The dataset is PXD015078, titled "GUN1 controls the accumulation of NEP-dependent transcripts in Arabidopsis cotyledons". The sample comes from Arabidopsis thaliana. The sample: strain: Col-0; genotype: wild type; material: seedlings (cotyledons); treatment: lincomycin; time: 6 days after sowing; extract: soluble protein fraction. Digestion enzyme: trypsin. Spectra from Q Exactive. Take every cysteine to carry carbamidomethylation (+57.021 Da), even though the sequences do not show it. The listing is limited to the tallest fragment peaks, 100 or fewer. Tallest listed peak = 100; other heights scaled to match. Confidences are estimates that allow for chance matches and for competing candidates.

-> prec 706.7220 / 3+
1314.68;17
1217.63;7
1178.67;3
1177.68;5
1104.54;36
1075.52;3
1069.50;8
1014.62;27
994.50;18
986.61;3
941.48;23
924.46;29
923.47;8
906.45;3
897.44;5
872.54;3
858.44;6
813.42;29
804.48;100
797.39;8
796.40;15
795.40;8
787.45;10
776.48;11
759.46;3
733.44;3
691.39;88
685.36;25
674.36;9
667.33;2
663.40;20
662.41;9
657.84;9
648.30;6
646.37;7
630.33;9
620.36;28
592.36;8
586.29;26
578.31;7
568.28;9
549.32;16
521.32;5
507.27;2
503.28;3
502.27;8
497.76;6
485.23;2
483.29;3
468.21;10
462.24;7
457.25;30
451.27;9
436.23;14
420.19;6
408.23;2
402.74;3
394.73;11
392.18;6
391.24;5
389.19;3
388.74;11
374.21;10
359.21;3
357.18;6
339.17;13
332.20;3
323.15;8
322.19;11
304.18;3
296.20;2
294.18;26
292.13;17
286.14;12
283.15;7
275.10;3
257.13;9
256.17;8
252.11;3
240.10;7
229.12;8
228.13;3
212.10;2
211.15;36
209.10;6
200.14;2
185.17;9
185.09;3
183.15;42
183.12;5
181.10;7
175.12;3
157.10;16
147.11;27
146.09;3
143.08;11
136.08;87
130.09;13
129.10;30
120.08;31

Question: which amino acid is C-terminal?
Lysine, K.

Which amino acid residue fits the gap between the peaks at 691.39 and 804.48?
Spacing 113.09 -> leucine or isoleucine (L/I), residue mass 113.08.

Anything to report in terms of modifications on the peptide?
No modifications to list.

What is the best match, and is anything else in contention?
AALLNHAIPLYQQVEYFK (99%)

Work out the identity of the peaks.
147.11: y1+, 294.18: y2+, 457.25: y3+, 586.29: y4+, 685.36: y5+, 813.42: y6+, 941.48: y7+, 1104.54: y8+, 1217.63: y9+, 1314.68: y10+, 657.84: y10++, 143.08: b2+, 256.17: b3+, 620.36: b6+, 691.39: b7+, 804.48: b8+, 402.74: b8++, 451.27: b9++, 1014.62: b10+, 1177.68: b11+, 129.10: y1-H2O+, 130.09: y1-NH3+, 568.28: y4-H2O+, 923.47: y7-H2O+, 924.46: y7-NH3+, 462.24: y7-H2O++, 674.36: b7-NH3+, 787.45: b8-NH3+, 592.36: a6+, 663.40: a7+, 776.48: a8+, 183.15: internal-IP-CO, 200.14: internal-LN-CO, 209.10: internal-HA, 211.15: internal-IP, 228.13: internal-LN, 229.12: internal-VE, 252.11: internal-NH, 257.13: internal-QQ, 292.13: internal-YQ, 322.19: internal-HAI, 323.15: internal-NHA, 339.17: internal-QVE-H2O, 357.18: internal-QVE, 374.21: internal-PLY, 392.18: internal-VEY, 420.19: internal-YQQ, 436.23: internal-LNHA, 502.27: internal-PLYQ, 630.33: internal-PLYQQ, 120.08: Imm-F, 136.08: Imm-Y

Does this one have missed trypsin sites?
No missed cleavages.

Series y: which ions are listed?
y1, y2, y3, y4, y5, y6, y7, y8, y9 and y10.